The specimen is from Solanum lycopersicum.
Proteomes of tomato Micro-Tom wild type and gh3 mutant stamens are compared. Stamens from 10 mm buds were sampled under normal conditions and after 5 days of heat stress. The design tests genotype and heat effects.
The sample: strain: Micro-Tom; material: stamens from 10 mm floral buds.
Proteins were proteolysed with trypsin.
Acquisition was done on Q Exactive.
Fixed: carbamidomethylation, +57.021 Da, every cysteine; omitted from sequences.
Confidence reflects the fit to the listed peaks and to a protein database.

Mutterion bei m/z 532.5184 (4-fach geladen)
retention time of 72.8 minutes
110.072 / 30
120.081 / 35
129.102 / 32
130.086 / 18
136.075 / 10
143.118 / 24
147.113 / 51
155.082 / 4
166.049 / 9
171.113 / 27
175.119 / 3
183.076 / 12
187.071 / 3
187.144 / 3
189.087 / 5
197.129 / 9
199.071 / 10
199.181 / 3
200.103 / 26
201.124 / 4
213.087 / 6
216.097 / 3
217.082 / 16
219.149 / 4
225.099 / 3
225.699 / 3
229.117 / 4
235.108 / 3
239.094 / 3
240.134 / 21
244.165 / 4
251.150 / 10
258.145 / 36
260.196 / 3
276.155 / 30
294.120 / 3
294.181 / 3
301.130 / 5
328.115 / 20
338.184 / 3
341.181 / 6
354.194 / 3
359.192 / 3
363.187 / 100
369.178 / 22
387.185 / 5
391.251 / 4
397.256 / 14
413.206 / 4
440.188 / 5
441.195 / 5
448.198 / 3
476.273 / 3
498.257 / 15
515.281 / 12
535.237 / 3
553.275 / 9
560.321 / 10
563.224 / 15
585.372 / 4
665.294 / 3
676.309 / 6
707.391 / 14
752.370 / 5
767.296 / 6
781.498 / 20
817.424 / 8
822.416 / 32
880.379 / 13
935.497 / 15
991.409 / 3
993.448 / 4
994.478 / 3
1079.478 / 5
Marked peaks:
  147.113 y1 +K
  260.196 y2 +L
  397.256 y3 +H
  560.321 y4 +Y
  707.391 y5 +F
  354.194 y5 2+
  822.416 y6 +D
  935.497 y7 +I
  200.103 b2 +AQ
  752.370 b7
  1079.478 b10 +PDD
  129.102 y1-H2O
  130.086 y1-NH3
  183.076 b2-NH3
  328.115 int(PDD)
  338.184 int(ISH)
  440.188 int(SHSQ)
  441.195 int(PDDL)
  448.198 int(FYH)
  563.224 int(DFYH)
  110.072 H immonium
  120.081 F immonium
  136.075 Y immonium
Peptide call: AQISHSQPDDLIDFYHLK [0.99]
Molecular formula: C96H143N25O30
Error: +0.6 ppm
Intensity explained: 42%
Backbone bonds with an ion: 10 of 17
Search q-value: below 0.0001
From protein: Coatomer subunit beta (LOC101248531, A0A3Q7IMC4)
Species: Solanum lycopersicum
Residues the ladder does not order: A1-Q2, I3-Q7, P8-D10